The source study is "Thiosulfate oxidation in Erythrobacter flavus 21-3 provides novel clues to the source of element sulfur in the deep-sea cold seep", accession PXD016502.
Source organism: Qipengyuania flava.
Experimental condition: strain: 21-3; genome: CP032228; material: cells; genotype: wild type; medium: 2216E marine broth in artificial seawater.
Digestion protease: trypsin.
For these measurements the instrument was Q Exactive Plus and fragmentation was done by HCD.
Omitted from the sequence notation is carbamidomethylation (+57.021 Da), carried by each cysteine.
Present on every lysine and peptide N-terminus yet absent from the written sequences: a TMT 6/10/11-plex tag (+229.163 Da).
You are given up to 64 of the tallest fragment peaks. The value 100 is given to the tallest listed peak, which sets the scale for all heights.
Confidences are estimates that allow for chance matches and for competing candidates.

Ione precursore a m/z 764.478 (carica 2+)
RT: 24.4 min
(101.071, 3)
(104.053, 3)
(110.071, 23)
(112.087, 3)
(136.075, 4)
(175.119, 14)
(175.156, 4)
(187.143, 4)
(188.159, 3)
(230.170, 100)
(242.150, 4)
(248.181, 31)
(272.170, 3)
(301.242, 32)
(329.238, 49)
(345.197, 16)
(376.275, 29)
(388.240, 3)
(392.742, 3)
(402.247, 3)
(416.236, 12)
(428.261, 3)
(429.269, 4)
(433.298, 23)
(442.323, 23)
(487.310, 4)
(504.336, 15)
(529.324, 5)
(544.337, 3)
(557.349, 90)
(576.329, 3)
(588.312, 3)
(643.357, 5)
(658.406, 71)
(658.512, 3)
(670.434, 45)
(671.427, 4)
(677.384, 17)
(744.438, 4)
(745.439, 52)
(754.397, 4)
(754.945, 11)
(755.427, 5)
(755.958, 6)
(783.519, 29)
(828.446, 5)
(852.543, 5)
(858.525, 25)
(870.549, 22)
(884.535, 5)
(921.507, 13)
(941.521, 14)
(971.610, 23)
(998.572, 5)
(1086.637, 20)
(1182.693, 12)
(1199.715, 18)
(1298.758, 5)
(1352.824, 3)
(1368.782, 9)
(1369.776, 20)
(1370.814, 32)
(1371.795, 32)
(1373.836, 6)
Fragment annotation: 376.275 [y1], 433.298 [y2], 658.406 [y4], 745.439 [y5], 858.525 [y6], 971.610 [y7], 1086.637 [y8], 1199.715 [y9], 329.238 [b1], 442.323 [b2], 557.349 [b3], 670.434 [b4], 783.519 [b5], 870.549 [b6], 1182.693 [y9-NH3], 852.543 [b6-H2O], 301.242 [a1], 755.958 [p-NH3 2+], 101.071 [imm Q], 230.170 [cleaved tag]
Suggested sequence: VIDIISPQGK [0.99]
Modified residues: only the fixed ones
Formula: C64[13C]8H124N14[15N]2O19
Bonds covered: 8 of 9
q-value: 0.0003
Protein: Transcription termination factor Rho (rho, A0A222ES35)
Position in protein: 164-173
Protein's organism: Qipengyuania flava
Neutral mass: 1526.941 Da
Stretches of unproven order: P7-Q8
Probable co-eluting peptide: DAINGAGLIAGIGR, 2+, precursor 763.94. Ions: 175.119 [y1], 402.247 [y4], 416.236 [b2], 643.357 [b4], 828.446 [b7], 884.535 [y10], 941.521 [b8], 998.572 [y11]